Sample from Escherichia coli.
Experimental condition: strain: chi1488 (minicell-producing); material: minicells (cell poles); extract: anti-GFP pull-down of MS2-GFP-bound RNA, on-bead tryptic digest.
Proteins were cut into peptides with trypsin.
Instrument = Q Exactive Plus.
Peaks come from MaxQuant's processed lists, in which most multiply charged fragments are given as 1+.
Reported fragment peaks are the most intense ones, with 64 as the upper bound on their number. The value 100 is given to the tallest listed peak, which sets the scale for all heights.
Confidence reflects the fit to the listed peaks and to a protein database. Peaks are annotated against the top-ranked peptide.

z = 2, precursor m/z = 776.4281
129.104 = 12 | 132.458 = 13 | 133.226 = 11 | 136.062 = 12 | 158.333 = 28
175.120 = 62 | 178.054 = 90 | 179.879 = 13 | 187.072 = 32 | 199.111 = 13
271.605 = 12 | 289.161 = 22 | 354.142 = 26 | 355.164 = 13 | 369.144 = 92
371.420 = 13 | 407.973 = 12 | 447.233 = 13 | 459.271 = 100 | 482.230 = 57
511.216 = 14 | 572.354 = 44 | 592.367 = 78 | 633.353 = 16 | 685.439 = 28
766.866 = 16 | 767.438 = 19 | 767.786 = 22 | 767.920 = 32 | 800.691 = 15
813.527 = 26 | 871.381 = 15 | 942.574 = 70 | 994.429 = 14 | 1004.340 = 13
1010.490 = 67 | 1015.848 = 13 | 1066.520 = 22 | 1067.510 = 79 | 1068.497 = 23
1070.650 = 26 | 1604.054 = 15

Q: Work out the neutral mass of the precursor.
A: With 1.00728 as the proton mass, (m/z − 1.00728) × 2 = 1550.842 Da.

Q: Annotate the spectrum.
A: 459.271: y4, 369.144: b4, 592.367: y10++, 942.574: y8, 175.120: y1, 482.230: b5, 572.354: y5, 767.920: p-NH3++, 187.072: int GE, 685.439: y6, 1070.650: y9, 813.527: y7, 289.161: y2, 767.438: p-H2O++

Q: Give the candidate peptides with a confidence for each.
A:
* (pyro)-QAGELQEKLIAVNR, 99%

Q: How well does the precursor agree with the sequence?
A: The m/z calculates to 776.4281, so the error is 0.0 ppm.

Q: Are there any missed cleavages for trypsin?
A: 1, located after K8.

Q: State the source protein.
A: Small ribosomal subunit protein uS5 (rpsE, P0A7W3), residues 7 to 20.